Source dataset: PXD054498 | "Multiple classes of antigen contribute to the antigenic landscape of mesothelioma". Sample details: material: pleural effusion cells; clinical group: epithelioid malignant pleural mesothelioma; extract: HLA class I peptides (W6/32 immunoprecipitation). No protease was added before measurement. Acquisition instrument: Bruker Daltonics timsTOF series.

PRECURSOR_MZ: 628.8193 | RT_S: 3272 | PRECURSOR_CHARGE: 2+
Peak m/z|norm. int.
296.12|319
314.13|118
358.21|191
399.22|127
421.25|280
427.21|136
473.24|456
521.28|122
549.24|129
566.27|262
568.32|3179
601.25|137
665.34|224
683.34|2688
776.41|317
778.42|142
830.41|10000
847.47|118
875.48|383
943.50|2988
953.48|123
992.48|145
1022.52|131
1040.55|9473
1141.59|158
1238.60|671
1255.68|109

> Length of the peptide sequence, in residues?
Length: 10 residues.

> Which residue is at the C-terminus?
That is phenylalanine (F).

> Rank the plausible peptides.
DTPIFDFRVF (confidence 99%)

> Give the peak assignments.
830.41 → y6
1040.55 → y8
568.32 → y4
943.50 → y7
683.34 → y5
473.24 → int PIFD
296.12 → b3-H2O
776.41 → int PIFDFR
421.25 → y3
566.27 → int FDFR
665.34 → y5-H2O
358.21 → int PIF
1141.59 → y9
992.48 → b8
427.21 → b4
399.22 → a4
314.13 → b3

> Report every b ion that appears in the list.
b3, b4 and b8.

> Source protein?
Interferon regulatory factor 7 (IRF7, Q92985), residues 401 to 410.